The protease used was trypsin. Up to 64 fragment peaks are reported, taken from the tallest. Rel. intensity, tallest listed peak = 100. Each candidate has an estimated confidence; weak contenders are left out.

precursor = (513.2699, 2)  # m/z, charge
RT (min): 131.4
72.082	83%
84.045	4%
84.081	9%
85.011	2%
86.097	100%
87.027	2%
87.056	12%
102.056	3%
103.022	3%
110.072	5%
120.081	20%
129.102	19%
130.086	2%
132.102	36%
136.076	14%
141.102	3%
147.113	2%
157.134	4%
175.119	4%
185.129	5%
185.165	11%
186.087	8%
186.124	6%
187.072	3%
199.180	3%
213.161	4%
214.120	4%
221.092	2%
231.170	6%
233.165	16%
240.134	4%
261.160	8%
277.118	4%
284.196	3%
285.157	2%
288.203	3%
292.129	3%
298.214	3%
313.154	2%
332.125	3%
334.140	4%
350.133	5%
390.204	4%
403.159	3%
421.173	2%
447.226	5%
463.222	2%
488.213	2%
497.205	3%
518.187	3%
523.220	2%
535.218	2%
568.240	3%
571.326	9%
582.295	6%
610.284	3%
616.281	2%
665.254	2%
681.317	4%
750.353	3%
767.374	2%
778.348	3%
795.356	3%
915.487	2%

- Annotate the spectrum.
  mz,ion
132.102,y1 +L
231.170,y2 +V
261.160,b2 +IF
390.204,b3 +E
447.226,b4 +G
610.284,b5 +Y
681.317,b6 +A
795.356,b7 +N
213.161,y2-H2O
778.348,b7-NH3
233.165,a2
582.295,a5
767.374,a7
186.087,internal AN
186.124,internal NV-CO
187.072,internal EG
214.120,internal NV
221.092,internal GY
277.118,internal FE
285.157,internal ANV
292.129,internal GYA
332.125,internal EGY-H2O
334.140,internal FEG
350.133,internal EGY
421.173,internal EGYA
497.205,internal FEGY
72.082,imm(V)
84.045,imm(E-H2O)
86.097,imm(L/I)
87.056,imm(N)
102.056,imm(E)
120.081,imm(F)
136.076,imm(Y)

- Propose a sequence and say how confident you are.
  1) IFEGYANVL: near certain, 99%

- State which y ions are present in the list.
  y1 and y2.

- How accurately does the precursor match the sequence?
  +2.2 ppm, based on a calculated m/z of 513.2687.